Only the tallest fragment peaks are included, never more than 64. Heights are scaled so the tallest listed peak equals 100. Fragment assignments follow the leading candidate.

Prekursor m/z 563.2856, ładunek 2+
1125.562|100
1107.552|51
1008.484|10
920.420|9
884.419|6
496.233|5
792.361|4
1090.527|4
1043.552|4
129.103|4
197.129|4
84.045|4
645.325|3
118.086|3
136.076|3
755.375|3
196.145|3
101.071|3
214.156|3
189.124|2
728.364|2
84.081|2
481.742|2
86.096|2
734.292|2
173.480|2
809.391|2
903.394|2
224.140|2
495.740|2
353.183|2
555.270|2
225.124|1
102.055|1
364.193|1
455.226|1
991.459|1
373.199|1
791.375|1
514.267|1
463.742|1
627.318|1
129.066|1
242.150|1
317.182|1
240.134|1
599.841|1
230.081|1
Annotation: parent+ = 1125.562; b8+ = 1008.484; b7-NH3+ = 920.420; y7+ = 884.419; b8-NH3++ = 496.233; b6-NH3+ = 792.361; E-H2O immonium = 84.045; b5-NH3+ = 645.325; y1+ = 118.086; Y immonium = 136.076; y6+ = 755.375; a1+ = 101.071; a2+ = 214.156; y2+ = 189.124; K-NH3 immonium = 84.081; L/I immonium = 86.096; b6+ = 809.391; b2-H2O+ = 224.140; b8-H2O++ = 495.740; b3-H2O+ = 353.183; b2-NH3+ = 225.124; E immonium = 102.055; b8-NH3+ = 991.459; b6-H2O+ = 791.375; b2+ = 242.150; y3+ = 317.182
Best hit: QLEKYM[Oxidation]QAV
Conf.: 99%
PTMs: oxidation on M6
Monoisotopic mass: 1124.5536 Da
Precursor error: +2.7 ppm
Share of listed intensity explained: 66%
Bonds covered: 5 of 8
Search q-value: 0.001
From protein: Sorting nexin-17 (SNX17, Q15036)
Location: 78-86
Species: Homo sapiens
Order not shown by the fragments: Q1-L2, K4-M6

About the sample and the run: Organism of origin: Homo sapiens. Conditions of this sample: run type: fraction series; strain: SK-N-MC expressing HLA-A*02:01; material: cells; health: Ewing sarcoma; treatment: untreated; extract: HLA class I peptides (bb7.2 immunoprecipitation); fraction: 8. The samples were not digested with a protease. The mass spectrometer was Orbitrap Fusion.